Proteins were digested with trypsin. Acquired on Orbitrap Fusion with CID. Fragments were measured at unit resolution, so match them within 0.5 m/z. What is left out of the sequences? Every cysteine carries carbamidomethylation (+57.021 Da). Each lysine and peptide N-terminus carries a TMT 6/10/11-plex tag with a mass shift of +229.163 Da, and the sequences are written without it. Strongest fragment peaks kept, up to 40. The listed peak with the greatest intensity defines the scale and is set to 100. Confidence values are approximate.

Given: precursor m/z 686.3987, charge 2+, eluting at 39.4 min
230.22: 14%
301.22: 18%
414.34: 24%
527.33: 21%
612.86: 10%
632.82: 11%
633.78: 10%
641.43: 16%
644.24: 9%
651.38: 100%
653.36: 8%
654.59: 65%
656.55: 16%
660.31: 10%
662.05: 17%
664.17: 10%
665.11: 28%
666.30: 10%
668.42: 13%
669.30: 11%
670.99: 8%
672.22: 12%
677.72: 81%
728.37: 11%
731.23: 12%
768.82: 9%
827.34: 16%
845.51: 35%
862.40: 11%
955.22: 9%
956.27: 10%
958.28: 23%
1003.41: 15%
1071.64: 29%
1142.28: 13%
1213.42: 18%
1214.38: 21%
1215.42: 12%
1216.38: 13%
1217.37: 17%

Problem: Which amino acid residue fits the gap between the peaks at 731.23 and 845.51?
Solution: The distance between the peaks is 114.28, which fits the residue mass of asparagine (N), 114.04.

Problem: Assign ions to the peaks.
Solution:
644.24	y5
731.23	y6 +S
845.51	y7 +N
958.28	y8 +I
1071.64	y9 +L
301.22	b1 +A
414.34	b2 +L
641.43	b4 +IN
728.37	b5 +S
827.34	b6 or y7-18
677.72	precursor-18^2

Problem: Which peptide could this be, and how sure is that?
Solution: ALINSVQQNR
Certainty: high

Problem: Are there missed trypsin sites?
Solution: Count: 0.

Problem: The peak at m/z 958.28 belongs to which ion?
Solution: m/z 958.28: y8, the last 8 residues (INSVQQNR), charge 1+.